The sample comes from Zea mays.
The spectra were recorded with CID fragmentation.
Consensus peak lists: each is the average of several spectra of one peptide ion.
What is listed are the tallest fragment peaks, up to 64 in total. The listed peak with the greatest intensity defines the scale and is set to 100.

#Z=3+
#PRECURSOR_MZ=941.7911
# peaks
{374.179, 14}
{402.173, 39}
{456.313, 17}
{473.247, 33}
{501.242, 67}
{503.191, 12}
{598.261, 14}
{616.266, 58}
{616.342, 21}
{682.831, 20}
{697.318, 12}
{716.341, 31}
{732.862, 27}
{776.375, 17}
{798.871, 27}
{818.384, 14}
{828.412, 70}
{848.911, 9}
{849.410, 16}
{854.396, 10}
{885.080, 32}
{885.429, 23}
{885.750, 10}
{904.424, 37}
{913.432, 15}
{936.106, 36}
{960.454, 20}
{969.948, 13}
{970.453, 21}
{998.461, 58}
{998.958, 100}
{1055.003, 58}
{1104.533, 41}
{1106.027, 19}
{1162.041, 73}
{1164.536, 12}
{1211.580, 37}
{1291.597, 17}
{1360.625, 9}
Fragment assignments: 374.179 a4; 402.173 b4; 456.313 y4; 473.247 a5; 501.242 b5; 598.261 b6-18; 616.266 b6; 616.342 y5; 682.831 b13^2; 697.318 b7-18; 776.375 y6; 798.871 y14^2; 818.384 b16^2; 828.412 b8; 885.080 y24^3; 885.429 b9; 904.424 y7; 936.106 precursor-17^3; 960.454 b19^2; 969.948 y17^2; 970.453 y17^2+i; 998.461 y18^2; 998.958 y18^2+i; 1055.003 y19^2; 1162.041 y21^2; 1211.580 y22^2; 1291.597 y23^2; 1360.625 y12
Rank 1: LGAC(cam)VDVLGNEVHVGDANVQC(cam)C(cam)PLVK - 99%
Modifications: carbamidomethylation on C4, carbamidomethylation on C21 and carbamidomethylation on C22 | Molecular formula: C118H195N35O39S3 | Monoisotopic mass: 2822.3514 Da | Matched intensity: 83% | Backbone bonds with an ion: 16 of 25 | Order taken from the database: L1-G2, N10-V12, G15-D16, A17-V19, P23-K26